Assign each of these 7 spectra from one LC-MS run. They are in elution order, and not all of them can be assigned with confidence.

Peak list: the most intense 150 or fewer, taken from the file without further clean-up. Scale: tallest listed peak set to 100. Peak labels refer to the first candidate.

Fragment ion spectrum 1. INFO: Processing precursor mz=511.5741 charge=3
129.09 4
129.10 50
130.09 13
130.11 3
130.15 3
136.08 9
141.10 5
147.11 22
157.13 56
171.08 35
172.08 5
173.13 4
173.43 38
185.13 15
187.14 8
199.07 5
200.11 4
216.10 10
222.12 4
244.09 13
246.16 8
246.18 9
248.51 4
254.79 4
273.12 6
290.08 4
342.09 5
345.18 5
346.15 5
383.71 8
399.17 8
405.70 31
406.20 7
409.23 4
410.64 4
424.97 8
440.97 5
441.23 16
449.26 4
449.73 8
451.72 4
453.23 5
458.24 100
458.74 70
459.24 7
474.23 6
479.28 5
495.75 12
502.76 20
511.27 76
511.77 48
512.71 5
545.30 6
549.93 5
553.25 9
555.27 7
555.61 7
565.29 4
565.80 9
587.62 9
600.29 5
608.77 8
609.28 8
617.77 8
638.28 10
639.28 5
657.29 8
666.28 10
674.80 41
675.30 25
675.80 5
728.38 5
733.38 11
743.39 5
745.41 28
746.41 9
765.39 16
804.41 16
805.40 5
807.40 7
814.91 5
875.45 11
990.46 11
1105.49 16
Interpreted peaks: no assignments
Proposed peptide: no confident match

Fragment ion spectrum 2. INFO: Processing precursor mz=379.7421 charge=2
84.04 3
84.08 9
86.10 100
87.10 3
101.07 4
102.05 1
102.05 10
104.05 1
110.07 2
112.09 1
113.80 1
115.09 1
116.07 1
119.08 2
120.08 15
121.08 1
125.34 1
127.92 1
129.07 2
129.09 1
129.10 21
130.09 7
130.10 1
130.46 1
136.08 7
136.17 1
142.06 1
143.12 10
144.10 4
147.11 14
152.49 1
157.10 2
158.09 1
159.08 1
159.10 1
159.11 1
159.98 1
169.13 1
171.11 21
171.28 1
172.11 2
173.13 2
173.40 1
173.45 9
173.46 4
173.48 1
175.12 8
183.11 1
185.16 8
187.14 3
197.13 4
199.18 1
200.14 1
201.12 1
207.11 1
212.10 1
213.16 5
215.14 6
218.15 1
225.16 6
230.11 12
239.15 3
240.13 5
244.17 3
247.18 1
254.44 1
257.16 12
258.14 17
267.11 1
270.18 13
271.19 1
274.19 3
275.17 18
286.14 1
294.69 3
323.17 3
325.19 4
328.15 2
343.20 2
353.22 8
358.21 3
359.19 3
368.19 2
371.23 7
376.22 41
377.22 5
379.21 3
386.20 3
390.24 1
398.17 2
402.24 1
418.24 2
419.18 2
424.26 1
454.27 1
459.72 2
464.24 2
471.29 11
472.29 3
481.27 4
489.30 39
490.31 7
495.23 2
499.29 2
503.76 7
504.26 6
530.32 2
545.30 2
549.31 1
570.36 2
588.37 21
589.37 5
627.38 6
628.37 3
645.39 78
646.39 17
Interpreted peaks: y1 +K = 147.11; y2 +Q = 275.17; y3 +T = 376.22; y4 +L = 489.30; y5 +V = 588.37; y5++ = 294.69; y6 +G = 645.39; b2 +LG = 171.11; b3 +V = 270.18; y1-H2O = 129.10; y1-NH3 = 130.09; y2-H2O = 257.16; y2-NH3 = 258.14; y3-H2O = 358.21; y3-NH3 = 359.19; y4-H2O = 471.29; y5-H2O = 570.36; y6-H2O = 627.38; y6-NH3 = 628.37; a2 = 143.12; parent-NH3++ = 371.23; int. GV = 157.10; int. VL-CO = 185.16; int. LT-CO = 187.14; int. LT-H2O = 197.13; int. TQ-H2O = 212.10; int. VL = 213.16; int. LT = 215.14; int. TQ = 230.11; int. LTQ-H2O = 325.19; int. LTQ = 343.20; imm(Q-NH3) = 84.04; imm(K-NH3) = 84.08; imm(L/I) = 86.10; imm(Q) = 101.07; imm(L/I) isotope = 87.10; y1-H2O isotope = 130.10; b2 isotope = 172.11; b3 isotope = 271.19; y3 isotope = 377.22; y4 isotope = 490.31; y5 isotope = 589.37; y6 isotope = 646.39
Proposed peptide: LGVLTQK (0.95)

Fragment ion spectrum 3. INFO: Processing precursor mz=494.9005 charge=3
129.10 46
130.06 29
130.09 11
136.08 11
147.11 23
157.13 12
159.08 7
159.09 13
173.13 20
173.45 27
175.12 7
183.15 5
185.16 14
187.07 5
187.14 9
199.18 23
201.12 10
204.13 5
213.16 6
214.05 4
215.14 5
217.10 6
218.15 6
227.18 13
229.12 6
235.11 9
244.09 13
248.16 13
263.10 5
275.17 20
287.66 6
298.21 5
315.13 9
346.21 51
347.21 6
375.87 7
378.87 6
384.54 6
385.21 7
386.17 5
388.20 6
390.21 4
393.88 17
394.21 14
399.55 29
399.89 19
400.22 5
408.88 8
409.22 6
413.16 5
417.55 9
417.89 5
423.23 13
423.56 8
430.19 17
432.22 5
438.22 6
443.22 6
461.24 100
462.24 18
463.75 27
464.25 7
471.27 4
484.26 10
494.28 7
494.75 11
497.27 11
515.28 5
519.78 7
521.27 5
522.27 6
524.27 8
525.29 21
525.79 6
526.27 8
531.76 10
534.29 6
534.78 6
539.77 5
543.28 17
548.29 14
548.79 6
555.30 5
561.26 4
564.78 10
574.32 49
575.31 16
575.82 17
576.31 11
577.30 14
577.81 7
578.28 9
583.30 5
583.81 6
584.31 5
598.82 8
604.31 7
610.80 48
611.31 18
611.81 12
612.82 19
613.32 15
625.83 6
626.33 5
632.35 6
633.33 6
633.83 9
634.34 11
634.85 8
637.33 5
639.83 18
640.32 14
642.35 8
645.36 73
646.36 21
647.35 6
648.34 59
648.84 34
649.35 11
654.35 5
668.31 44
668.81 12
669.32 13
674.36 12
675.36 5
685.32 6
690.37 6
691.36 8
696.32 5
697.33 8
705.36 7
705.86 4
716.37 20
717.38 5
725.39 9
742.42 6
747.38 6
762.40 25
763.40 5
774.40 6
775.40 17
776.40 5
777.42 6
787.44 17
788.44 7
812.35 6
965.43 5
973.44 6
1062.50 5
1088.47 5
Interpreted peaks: y1 +K = 147.11; y2 +T = 248.16; y4 +FE = 524.27; y6 +GD = 696.32; y9 +PGD = 965.43; y11++ +VR = 610.80; y12++ +D = 668.31; b2 +FD = 263.10; y1-H2O = 129.10; y1-NH3 = 130.09; a2 = 235.11; y12++ isotope = 668.81; y12++ 2nd isotope = 669.32
Proposed peptide: FDVRPGDGDFETK (0.90)

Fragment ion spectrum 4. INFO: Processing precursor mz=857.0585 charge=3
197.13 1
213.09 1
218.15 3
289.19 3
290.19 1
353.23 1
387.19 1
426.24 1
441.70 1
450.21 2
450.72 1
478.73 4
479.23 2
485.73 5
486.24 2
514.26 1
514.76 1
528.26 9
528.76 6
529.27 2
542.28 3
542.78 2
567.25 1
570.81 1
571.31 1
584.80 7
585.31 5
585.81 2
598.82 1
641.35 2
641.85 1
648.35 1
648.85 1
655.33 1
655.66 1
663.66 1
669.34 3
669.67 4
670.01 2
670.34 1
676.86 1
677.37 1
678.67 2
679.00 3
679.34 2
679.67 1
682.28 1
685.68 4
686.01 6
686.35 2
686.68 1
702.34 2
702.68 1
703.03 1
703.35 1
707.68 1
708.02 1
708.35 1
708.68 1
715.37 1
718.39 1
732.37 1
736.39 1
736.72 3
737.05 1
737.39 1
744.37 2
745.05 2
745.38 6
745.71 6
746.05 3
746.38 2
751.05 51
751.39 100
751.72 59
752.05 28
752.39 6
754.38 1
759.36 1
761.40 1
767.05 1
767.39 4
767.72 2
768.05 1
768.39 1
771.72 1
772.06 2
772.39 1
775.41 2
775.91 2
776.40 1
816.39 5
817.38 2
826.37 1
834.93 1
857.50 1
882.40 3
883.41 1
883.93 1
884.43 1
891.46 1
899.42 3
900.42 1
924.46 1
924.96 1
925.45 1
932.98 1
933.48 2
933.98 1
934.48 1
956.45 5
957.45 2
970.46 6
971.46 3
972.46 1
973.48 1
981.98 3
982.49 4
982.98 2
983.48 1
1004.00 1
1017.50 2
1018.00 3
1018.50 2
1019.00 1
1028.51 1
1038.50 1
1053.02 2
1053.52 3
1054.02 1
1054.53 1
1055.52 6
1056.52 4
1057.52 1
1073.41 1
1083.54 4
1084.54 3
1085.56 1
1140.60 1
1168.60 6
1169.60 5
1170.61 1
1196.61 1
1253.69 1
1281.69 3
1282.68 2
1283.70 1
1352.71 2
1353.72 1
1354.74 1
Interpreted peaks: no assignments
Proposed peptide: no peptide assigned

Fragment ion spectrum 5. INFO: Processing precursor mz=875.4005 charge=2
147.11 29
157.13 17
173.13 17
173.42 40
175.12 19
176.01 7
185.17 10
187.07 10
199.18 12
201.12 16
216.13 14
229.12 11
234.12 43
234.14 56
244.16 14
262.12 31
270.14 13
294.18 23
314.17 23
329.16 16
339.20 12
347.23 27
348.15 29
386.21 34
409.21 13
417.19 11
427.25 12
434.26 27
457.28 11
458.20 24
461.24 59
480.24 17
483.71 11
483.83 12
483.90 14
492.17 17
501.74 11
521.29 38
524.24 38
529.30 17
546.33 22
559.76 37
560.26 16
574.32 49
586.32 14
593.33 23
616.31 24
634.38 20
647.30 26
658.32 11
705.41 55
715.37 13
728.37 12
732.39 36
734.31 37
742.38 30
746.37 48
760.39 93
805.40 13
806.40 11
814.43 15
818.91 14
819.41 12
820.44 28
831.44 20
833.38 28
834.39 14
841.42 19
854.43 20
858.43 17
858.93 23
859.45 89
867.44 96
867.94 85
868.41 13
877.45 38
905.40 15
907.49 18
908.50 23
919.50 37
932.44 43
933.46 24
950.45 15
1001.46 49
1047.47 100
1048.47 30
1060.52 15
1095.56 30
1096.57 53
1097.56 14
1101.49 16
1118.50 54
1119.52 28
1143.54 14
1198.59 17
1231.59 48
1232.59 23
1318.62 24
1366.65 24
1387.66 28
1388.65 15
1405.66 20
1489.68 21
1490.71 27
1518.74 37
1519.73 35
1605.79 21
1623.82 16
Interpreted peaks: y1 +K = 147.11; y2 +F = 294.18; y3 +D = 409.21; y4 +A = 480.24; y5 +I = 593.33; y9 = 907.49; y11 +ST = 1095.56; b2 +NF = 262.12; b4 +DD = 492.17; a2 = 234.12
Proposed peptide: NFDDYSTGSGIIADFK (0.90)

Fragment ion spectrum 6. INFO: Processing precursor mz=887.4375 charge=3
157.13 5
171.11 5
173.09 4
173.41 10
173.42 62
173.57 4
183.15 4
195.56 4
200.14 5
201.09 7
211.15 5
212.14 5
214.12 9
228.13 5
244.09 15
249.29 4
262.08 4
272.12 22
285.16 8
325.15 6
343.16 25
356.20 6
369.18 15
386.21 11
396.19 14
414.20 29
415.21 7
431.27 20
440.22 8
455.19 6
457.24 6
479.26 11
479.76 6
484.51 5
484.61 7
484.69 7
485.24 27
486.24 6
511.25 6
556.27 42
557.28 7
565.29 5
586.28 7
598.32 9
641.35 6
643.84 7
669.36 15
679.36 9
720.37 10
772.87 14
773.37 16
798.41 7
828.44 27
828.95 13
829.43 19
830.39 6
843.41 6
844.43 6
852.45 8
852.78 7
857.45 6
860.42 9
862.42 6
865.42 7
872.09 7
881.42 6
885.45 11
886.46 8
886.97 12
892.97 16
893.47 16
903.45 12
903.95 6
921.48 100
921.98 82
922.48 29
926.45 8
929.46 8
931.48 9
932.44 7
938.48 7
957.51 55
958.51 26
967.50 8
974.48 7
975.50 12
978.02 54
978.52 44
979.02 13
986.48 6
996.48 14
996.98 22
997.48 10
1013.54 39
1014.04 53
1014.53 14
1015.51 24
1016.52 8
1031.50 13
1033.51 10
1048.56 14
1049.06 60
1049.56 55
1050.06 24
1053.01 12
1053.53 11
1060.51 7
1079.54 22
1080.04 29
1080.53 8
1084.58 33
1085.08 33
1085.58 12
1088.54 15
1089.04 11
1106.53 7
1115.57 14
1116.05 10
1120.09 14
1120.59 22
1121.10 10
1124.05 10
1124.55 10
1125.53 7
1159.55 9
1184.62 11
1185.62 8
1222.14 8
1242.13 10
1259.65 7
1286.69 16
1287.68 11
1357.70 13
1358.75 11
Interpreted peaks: no assignments
Proposed peptide: unknown

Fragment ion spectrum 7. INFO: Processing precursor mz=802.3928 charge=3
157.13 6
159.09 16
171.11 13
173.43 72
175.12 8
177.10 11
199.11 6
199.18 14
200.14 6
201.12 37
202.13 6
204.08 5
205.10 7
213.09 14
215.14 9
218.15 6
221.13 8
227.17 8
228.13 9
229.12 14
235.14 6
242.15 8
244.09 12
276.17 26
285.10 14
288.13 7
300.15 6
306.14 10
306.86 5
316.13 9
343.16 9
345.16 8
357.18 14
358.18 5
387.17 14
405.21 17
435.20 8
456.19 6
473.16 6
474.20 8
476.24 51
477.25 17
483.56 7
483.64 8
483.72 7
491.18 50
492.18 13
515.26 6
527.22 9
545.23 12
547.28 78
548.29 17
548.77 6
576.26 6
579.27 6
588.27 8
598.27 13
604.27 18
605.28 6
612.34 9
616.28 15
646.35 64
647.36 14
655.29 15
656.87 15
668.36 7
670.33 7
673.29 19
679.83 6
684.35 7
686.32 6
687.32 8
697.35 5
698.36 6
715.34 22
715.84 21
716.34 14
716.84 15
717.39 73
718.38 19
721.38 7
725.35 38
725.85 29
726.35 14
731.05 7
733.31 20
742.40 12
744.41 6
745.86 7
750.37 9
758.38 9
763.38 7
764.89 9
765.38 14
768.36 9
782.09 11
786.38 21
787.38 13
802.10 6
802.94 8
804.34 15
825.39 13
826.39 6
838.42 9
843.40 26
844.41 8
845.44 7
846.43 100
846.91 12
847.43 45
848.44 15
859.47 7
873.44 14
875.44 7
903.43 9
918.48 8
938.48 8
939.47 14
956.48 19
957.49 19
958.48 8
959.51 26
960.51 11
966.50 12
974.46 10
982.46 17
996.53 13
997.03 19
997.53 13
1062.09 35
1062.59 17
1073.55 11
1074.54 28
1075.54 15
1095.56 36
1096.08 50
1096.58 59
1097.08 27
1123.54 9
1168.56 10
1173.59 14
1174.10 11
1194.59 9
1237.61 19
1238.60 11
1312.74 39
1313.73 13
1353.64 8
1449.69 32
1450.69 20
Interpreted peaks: no assignments
Proposed peptide: unassigned

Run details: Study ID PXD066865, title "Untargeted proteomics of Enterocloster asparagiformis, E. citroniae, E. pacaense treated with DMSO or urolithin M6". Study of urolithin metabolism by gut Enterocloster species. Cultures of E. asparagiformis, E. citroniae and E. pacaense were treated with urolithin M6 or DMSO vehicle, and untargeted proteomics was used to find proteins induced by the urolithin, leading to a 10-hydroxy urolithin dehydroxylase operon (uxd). Recorded for this sample: material: cell lysate; treatment: vehicle (DMSO); time: 4 h. Cleavage enzyme: trypsin. Data were collected on Orbitrap Fusion.